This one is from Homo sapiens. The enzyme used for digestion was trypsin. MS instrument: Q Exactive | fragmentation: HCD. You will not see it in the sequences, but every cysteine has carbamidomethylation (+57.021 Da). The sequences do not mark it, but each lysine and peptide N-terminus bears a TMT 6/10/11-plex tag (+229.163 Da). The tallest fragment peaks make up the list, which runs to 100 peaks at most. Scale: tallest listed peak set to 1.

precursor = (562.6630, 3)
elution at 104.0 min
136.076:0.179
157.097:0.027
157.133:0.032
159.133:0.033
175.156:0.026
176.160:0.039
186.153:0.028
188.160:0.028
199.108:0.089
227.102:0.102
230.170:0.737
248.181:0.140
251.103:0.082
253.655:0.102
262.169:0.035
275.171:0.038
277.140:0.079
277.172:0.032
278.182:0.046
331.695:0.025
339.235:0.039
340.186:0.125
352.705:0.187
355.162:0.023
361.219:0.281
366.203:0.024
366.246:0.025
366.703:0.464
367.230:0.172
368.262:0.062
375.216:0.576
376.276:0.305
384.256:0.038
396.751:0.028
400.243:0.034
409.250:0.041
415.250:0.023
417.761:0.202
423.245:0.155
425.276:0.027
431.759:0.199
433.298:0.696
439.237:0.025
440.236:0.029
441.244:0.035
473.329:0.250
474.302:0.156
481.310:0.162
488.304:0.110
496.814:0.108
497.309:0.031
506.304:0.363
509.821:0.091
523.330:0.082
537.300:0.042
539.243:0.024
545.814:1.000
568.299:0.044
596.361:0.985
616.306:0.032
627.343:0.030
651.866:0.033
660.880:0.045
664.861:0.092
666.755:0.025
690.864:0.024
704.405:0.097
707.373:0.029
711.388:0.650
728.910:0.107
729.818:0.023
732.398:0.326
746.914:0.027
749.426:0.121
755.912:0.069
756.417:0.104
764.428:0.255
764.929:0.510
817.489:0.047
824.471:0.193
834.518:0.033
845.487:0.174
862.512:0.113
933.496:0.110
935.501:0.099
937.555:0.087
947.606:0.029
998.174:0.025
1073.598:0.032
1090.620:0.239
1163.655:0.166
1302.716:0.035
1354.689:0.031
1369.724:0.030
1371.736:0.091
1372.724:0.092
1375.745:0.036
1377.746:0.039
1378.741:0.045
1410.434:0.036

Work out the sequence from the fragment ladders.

The neutral mass calculated from the precursor m/z 562.6630 and charge 3+ is 1684.967 Da.

y series, reading in from the C-terminus, initial value water plus a proton (19.018):
y1 376.276: +357.258 = K(+229.16)
y2 433.298: +57.022 = G
y3 596.361: +163.063 = Y
y4 711.388: +115.027 = D
y5 824.471: +113.083 = L/I
y6 937.555: +113.084 = L/I
y8 1163.655: +226.100 = possibly E + P (order not shown)
Beyond the last y ion, up to the whole peptide (MH+): 522.32 = possibly H + R, after taking off the terminal +229.16 (order not shown)

The b series goes from the N-terminus, and its starting value is a proton (1.007):
b1 367.230: +366.223 = H with the terminal +229.16
b2 523.330: +156.100 = R
b4 749.426: +226.096 = possibly E + P (order not shown)
b5 862.512: +113.086 = L/I
b7 1090.620: +228.108 = possibly D + L/I, or E + V, or M + P (order not shown)
From the last b ion to the whole peptide (MH+ - H2O): 577.34 = a gap, left open

Sequence with mass gaps: HR[gap 226.096]LLDYGK. L = Leu or Ile.

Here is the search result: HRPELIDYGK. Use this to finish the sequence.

PE accounts for the 226.096 gap (calc. 226.095).
The whole peptide comes to 1684.967 Da, against 1684.967 measured.

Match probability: 99%
Peak labels:
545.814  b7^2
596.361  y3
230.170  tag ion
433.298  y2
711.388  y4
375.216  b4^2
366.703  b4-NH3^2
506.304  b2-NH3
732.398  b4-NH3
376.276  y1
1090.620  b7
431.759  b5^2
824.471  y5
136.076  immonium Y
845.487  b5-NH3
367.230  b1
1163.655  y8
423.245  b5-NH3^2
340.186  int PEL
749.426  b4
862.512  b5
488.304  b6^2
227.102  int PE
253.655  b2-NH3^2
199.108  int PE-CO
937.555  y6
523.330  b2
568.299  int PELID
537.300  b7-NH3^2
339.235  a1
1302.716  y9-NH3
262.169  b2^2
651.866  y9-NH3^2
834.518  a5
1073.598  b7-NH3
627.343  b8^2